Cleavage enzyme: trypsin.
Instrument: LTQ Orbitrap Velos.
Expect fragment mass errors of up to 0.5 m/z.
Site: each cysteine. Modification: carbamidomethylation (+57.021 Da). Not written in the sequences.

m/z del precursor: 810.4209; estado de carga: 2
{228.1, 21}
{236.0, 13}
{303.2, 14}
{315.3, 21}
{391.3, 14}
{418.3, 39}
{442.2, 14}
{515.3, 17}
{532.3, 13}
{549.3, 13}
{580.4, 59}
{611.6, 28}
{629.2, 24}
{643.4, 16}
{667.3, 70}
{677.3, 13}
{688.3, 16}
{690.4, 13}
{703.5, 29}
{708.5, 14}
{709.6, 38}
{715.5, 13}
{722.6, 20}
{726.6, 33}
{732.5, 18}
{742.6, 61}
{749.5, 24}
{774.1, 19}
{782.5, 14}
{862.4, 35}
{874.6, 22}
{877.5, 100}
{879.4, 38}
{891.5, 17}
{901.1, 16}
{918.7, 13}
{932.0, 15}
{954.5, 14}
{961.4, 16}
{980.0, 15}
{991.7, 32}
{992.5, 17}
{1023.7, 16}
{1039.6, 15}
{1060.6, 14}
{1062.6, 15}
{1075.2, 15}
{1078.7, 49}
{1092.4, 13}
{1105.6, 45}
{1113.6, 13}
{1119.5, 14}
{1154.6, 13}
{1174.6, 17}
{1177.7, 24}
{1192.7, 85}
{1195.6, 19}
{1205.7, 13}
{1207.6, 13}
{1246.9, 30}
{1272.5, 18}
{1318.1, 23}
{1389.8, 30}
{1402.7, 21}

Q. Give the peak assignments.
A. [(303.2, "y3 +AGR"), (580.4, "y5 +NY"), (667.3, "y6 +S"), (877.5, "y8 +PI"), (991.7, "y9 +N"), (1105.6, "y10 +N"), (1192.7, "y11 +S"), (315.3, "b3 +SLN"), (515.3, "b5 +LS"), (629.2, "b6 +N"), (1154.6, "b11"), (1174.6, "y11-H2O"), (1402.7, "y13-NH3"), (611.6, "b6-H2O"), (1023.7, "b10-NH3")]

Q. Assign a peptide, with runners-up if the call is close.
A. SLNLSNNPISNYAGR, 99%

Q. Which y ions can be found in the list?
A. y3, y5, y6, y8, y9, y10 and y11.

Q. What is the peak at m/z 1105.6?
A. Ion y10 is the peak at m/z 1105.6: the last 10 residues (NNPISNYAGR), charge 1+.

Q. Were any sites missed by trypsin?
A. No.